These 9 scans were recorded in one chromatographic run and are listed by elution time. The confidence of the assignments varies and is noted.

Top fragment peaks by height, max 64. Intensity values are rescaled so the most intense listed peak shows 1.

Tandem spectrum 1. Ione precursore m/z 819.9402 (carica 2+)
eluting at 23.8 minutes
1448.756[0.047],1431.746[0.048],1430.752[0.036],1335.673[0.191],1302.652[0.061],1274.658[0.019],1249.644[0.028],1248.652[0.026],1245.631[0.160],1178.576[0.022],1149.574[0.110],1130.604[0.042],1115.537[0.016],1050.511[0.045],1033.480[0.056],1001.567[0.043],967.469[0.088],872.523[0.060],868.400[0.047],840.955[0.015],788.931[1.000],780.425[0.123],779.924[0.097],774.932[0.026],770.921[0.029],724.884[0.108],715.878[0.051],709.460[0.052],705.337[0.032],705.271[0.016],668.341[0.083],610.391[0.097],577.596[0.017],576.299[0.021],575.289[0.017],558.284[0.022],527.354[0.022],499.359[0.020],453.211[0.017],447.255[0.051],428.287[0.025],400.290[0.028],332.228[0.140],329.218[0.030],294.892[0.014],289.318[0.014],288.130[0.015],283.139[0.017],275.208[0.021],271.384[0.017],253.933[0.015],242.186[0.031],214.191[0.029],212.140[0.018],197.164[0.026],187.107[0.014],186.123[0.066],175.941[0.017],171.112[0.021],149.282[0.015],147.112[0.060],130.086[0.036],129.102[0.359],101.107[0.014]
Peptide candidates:
1. KLTVVMVYEEDGKK (confidence 90%)
Precursor error: -2.4 ppm
Bonds covered: 9 of 13
Neutral mass: 1637.866 Da
Peaks accounted for: y_1 (147.112), y_2 (275.208), y_3 (332.228), y_4 (447.255), y_5 (576.299), y_6 (705.337), y_7 (868.400), y_8 (967.469), b_2 (242.186), y_1-H2O (129.102), y_1-NH3 (130.086), y_5-H2O (558.284), a_1 (101.107), a_2 (214.191)

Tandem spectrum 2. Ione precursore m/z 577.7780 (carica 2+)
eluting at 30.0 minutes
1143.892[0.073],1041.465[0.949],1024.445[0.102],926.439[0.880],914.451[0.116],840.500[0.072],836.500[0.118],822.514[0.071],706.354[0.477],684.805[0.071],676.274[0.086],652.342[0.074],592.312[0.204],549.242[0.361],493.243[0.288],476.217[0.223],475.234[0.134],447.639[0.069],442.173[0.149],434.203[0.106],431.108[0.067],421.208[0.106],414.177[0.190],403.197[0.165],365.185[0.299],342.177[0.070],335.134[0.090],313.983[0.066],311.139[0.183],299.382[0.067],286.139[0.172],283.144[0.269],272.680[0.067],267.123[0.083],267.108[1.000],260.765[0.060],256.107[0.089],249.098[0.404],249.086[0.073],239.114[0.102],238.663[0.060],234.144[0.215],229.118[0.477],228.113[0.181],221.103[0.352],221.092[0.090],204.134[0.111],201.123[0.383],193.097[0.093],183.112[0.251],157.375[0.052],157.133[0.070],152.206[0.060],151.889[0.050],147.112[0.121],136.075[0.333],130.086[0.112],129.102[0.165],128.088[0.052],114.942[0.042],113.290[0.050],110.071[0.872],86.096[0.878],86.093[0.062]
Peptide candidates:
1. IDGYNVQMSK (confidence 99%)
Precursor error: -2.0 ppm
Bonds covered: 9 of 9
Neutral mass: 1153.541 Da
Peaks accounted for: y_1 (147.112), y_2 (234.144), y_3 (365.185), y_4 (493.243), y_5 (592.312), y_6 (706.354), y_8 (926.439), y_9 (1041.465), b_2 (229.118), b_3 (286.139), y_1-H2O (129.102), y_1-NH3 (130.086), y_4-H2O (475.234), y_4-NH3 (476.217), y_9-NH3 (1024.445), a_2 (201.123), GY-CO internal (193.097), GY internal (221.092), GYN internal (335.134), NVQ internal (342.177), GYNV internal (434.203), Imm-L/I (86.096), Imm-Y (136.075)

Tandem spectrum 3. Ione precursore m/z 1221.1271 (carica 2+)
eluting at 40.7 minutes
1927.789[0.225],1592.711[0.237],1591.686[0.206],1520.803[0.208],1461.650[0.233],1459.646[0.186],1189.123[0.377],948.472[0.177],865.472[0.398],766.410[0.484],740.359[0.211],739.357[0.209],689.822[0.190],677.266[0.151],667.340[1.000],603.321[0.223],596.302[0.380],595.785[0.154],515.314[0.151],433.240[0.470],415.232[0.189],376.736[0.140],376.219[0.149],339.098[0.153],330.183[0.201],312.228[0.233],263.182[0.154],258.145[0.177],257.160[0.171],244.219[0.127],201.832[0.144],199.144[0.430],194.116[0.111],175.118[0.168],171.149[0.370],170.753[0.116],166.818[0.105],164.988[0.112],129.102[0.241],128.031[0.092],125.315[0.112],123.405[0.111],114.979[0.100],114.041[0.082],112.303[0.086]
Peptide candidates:
1. VVLESDSKTM(+15.99)EEVVVIAYGTQK (confidence 85%)
Precursor error: -0.4 ppm
Bonds covered: 6 of 21
Protein: TonB-dependent receptor (D2S45_09360, A0A3R8G5D9)
Neutral mass: 2440.240 Da
Peaks accounted for: y_3 (376.219), y_4 (433.240), y_5 (596.302), y_6 (667.340), b_2 (199.144), b_3 (312.228), y_1-H2O (129.102), y_2-H2O (257.160), y_2-NH3 (258.145), y_4-H2O (415.232), y_17-H2O++ (948.472), a_2 (171.149), precursor-CH4SO++ (1189.123)

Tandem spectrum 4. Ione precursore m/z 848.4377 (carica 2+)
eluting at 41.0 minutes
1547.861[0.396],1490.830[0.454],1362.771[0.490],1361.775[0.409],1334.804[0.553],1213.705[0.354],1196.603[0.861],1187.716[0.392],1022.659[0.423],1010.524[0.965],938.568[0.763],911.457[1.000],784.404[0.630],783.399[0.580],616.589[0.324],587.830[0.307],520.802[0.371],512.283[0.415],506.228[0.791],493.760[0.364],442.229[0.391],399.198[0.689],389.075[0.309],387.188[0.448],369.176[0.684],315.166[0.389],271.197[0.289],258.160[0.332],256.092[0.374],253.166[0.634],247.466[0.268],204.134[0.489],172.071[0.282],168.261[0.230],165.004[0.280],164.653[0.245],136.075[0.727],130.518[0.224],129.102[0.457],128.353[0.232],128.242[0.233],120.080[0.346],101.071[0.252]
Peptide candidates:
1. IDGTLWVGNVEIHDK (confidence 90%)
Precursor error: -1.1 ppm
Bonds covered: 6 of 14
Neutral mass: 1694.861 Da
Peaks accounted for: y_3 (399.198), y_4 (512.283), y_8 (911.457), y_9 (1010.524), y_10 (1196.603), b_4 (387.188), y_1-H2O (129.102), b_4-H2O (369.176)

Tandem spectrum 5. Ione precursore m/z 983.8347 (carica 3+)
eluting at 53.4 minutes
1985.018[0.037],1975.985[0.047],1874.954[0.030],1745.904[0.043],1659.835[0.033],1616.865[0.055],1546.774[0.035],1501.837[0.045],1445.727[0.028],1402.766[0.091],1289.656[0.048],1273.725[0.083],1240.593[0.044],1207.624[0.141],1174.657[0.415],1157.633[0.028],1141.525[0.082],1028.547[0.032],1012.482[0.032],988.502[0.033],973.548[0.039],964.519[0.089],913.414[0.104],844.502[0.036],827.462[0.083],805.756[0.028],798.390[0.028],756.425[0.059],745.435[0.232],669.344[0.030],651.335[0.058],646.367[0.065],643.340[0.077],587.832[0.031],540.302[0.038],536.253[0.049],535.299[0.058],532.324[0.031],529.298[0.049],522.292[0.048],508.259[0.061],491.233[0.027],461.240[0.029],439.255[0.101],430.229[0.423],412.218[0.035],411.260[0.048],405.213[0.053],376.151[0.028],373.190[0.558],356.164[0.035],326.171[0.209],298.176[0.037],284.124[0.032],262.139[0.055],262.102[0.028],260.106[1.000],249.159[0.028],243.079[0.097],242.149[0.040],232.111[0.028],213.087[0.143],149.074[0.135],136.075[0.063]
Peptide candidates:
1. MQLYPDILTEEDVEVPIHAINVPADK (confidence 99%)
Precursor error: -0.6 ppm
Bonds covered: 18 of 25
Neutral mass: 2948.482 Da
Peaks accounted for: y_2 (262.139), y_4 (430.229), y_5 (529.298), y_6 (643.340), y_7 (756.425), y_8 (827.462), y_9 (964.519), y_11 (1174.657), y_11++ (587.832), y_12 (1273.725), y_13 (1402.766), y_14 (1501.837), y_15 (1616.865), y_16 (1745.904), y_17 (1874.954), y_18 (1975.985), y_18++ (988.502), y_22++ (1207.624), b_2 (260.106), b_3 (373.190), b_4 (536.253), y_4-H2O (412.218), y_11-NH3 (1157.633), b_2-NH3 (243.079), b_3-NH3 (356.164), a_2 (232.111), a_4 (508.259), PD internal (213.087), QL internal (242.149), PAD internal (284.124), PDI internal (326.171), YPD internal (376.151), QLY internal (405.213), PDIL internal (439.255), PIHAI internal (532.324), PDILT internal (540.302), PIHAIN internal (646.367), PDILTE internal (669.344), Imm-Y (136.075)

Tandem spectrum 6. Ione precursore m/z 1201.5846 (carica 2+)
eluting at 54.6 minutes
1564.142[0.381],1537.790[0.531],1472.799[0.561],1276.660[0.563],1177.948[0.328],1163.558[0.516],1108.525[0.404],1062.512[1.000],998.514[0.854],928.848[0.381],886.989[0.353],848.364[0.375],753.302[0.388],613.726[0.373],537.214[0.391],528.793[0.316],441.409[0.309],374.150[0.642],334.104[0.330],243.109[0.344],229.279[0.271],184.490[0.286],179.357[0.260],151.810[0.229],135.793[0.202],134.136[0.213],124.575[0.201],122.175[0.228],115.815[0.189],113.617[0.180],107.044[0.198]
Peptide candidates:
1. MNQYETVFILTPVLSDEQM(+15.99)K (confidence 90%)
Precursor error: +0.0 ppm
Bonds covered: 6 of 19
Protein: Small ribosomal subunit protein bS6 (rpsF, A0A0H5BL28)
Neutral mass: 2401.155 Da
Peaks accounted for: y_6 (753.302), y_9 (1062.512), y_10 (1163.558), y_11 (1276.660), b_3 (374.150), b_4 (537.214), y_9-CH4SO (998.514), y_13-CH4SO (1472.799), b_7-H2O (848.364), b_9-H2O (1108.525)

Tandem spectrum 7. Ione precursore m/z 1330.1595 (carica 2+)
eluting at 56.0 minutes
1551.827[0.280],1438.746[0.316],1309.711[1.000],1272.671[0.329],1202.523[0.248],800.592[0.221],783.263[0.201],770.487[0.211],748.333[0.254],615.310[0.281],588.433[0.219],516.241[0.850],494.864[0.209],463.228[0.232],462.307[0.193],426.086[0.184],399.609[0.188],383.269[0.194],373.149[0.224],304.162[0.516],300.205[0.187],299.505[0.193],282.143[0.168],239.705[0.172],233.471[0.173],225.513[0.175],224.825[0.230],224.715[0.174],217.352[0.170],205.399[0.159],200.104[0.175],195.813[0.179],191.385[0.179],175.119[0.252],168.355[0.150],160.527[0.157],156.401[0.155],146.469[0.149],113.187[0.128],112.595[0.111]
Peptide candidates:
1. AQAANFPFC(+57.02)TIEPNLGVITVPDER (confidence 90%)
Precursor error: -2.5 ppm
Bonds covered: 8 of 23
Protein: Ribosome-binding ATPase YchF (ychF, A0A0H5BJ51)
Neutral mass: 2658.304 Da
Peaks accounted for: y_1 (175.119), y_2 (304.162), y_4 (516.241), y_5 (615.310), y_12 (1309.711), y_13 (1438.746), y_14 (1551.827), b_2 (200.104), PFC(+57.02)TIE internal (748.333)

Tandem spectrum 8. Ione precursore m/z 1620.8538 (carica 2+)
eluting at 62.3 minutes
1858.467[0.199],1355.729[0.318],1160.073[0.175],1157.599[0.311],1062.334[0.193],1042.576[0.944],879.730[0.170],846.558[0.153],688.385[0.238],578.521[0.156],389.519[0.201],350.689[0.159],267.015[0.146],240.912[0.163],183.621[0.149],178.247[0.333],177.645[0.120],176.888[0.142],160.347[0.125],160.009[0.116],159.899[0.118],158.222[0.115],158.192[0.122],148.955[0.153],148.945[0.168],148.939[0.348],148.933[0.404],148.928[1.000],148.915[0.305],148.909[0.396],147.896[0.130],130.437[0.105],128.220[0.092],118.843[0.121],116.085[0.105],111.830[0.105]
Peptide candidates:
1. AVDFIALNDGSTINNIQVVVDPASVDAEILK (confidence 60%)
Neutral mass: 3239.693 Da
Peaks accounted for: y_6 (688.385), y_10 (1042.576), y_11 (1157.599), y_13 (1355.729)

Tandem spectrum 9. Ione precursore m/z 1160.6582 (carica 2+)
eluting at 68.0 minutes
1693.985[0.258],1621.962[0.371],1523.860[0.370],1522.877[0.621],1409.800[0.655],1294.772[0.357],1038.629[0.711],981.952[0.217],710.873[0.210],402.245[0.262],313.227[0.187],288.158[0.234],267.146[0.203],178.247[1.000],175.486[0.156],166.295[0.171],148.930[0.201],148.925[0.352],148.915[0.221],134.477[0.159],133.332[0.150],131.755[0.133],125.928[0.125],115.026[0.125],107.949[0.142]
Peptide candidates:
1. SEALNLAVIDELPLVIIDVQR (confidence 90%)
Precursor error: -1.3 ppm
Bonds covered: 5 of 20
Protein: 2-oxoacid:acceptor oxidoreductase subunit alpha (CTM59_10680, A0A2M8TIE1)
Neutral mass: 2319.302 Da
Peaks accounted for: y_3 (402.245), y_11 (1294.772), y_12 (1409.800), y_13 (1522.877), y_14 (1621.962)

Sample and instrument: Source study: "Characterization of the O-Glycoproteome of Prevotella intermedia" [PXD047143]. Sample origin: Prevotella intermedia ATCC 25611 = DSM 20706. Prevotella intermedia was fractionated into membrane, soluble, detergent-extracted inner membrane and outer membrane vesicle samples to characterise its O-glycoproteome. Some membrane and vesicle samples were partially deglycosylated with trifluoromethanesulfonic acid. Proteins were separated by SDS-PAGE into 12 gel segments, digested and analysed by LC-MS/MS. Sample conditions: strain: ATCC 25611. Digestion enzyme: trypsin. Recorded on Orbitrap Fusion Lumos.